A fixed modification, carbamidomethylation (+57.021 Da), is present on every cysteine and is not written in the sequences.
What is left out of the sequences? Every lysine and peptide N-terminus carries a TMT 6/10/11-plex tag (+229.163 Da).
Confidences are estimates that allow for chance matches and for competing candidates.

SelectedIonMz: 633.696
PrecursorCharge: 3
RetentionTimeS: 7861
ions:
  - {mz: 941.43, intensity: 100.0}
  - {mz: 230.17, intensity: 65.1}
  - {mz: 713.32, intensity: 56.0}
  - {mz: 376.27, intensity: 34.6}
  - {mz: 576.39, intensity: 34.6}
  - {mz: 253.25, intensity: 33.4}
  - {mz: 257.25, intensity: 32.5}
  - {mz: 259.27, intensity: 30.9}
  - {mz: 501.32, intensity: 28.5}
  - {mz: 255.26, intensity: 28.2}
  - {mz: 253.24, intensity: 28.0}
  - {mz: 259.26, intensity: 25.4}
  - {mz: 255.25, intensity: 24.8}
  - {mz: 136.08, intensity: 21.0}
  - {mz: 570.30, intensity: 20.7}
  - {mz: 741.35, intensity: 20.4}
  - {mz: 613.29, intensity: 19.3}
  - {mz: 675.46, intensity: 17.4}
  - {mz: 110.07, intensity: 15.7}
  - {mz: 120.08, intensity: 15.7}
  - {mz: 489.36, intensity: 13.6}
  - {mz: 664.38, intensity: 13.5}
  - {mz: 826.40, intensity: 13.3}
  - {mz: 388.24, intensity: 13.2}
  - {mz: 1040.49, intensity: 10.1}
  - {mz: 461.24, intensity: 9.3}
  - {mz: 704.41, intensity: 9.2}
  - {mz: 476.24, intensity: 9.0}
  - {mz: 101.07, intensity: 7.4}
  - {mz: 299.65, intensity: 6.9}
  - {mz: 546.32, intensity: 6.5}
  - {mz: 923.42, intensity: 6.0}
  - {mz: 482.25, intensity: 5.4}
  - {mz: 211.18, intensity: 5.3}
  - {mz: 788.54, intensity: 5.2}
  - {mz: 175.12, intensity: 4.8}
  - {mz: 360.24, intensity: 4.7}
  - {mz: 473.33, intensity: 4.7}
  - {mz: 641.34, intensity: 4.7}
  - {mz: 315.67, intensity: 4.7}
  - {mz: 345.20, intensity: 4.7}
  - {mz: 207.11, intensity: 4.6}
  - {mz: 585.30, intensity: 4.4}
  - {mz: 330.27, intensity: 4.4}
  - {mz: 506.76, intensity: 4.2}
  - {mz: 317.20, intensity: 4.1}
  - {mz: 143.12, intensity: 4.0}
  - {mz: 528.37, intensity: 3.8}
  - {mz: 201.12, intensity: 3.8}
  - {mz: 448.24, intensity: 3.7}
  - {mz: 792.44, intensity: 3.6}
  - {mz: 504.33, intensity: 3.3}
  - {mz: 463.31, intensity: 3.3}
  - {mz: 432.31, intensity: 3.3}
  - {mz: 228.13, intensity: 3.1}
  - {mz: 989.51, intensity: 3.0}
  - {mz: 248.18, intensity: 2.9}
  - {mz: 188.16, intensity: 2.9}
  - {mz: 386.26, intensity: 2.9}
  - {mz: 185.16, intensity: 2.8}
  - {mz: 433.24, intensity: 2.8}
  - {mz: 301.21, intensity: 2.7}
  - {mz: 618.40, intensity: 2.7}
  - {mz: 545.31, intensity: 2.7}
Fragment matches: {"y1 +K": 376.27, "y2 +L": 489.36, "y3 +S": 576.39, "y4 +V": 675.46, "y5 +L": 788.54, "b1 +A": 301.21, "b2 +C": 461.24, "b3 2+ +H": 299.65, "b4 +D": 713.32, "b5 +L": 826.40, "b6 +D": 941.43, "b7 +V": 1040.49, "y5-NH3 2+": 386.26, "b6-H2O": 923.42, "a2": 433.24, "a3": 570.30, "imm H": 110.07, "cleaved tag": 230.17}
Candidate: ACHDLDVALVSLK
Conf.: high, 99%
Alternatives: none close
Modifications: only the fixed ones; Elemental formula: C78[13C]8H145N19[15N]2O24S; Matched intensity: 47%; Backbone bonds with an ion: 12 of 12; Observed mass: 1898.066 Da; Stretches of unproven order: none

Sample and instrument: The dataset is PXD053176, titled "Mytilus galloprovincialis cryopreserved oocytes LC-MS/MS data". The sample under study is from Mytilus galloprovincialis. Protein extraction, acetone precipitation, TCEP reduction, iodoacetamide alkylation, trypsin digestion, TMT10plex labelling, multiplexing and pre-fractionation into 8 fractions; LC-ESI-MS/MS on an LTQ Orbitrap Elite. Experimental condition: material: oocytes; multiplexed conditions: seawater control, DMSO 1.5 M, ethylene glycol 1.5 M, each cryoprotectant with flash freezing or monitored slow freezing; fraction: 5. Proteolytic enzyme: trypsin. Measurements were performed with LTQ Orbitrap Elite as the instrument.